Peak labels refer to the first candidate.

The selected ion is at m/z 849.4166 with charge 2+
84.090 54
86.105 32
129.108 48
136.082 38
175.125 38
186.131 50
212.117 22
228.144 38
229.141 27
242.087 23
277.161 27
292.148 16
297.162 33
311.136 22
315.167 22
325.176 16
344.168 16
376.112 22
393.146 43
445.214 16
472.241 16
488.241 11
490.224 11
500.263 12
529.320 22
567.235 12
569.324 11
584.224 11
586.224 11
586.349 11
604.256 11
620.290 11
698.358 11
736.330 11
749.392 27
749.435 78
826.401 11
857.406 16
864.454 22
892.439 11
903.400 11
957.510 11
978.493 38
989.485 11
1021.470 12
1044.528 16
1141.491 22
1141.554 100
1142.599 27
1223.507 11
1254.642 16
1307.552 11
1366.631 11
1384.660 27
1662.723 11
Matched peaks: 175.125: y1 | 228.144: y2-H2O | 297.162: b3-H2O | 315.167: b3 | 500.263: int. KEEI | 569.324: y5-NH3 | 586.349: y5 | 749.435: y6 | 864.454: y7 | 978.493: y8 | 1141.554: y9 | 1254.642: y10 | 1366.631: y11-NH3
Interpretation: GKEEIYNDYLNIAR - secure, 99%
Modified residues: none
Theoretical neutral mass: 1696.8420 Da
Precursor error: -13.8 ppm
Explained intensity: 34%
Bond coverage: 8 of 13
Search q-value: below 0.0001
From protein: ATP/GTP-binding protein (HG562_02075, A0AAE7P8A5)
Location: 137-150
Organism: Helicobacter pylori
Measured neutral mass: 1696.819 Da

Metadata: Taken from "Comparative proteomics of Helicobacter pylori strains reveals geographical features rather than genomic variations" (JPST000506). Sample details: organism: Helicobacter pylori. Digest: trypsin.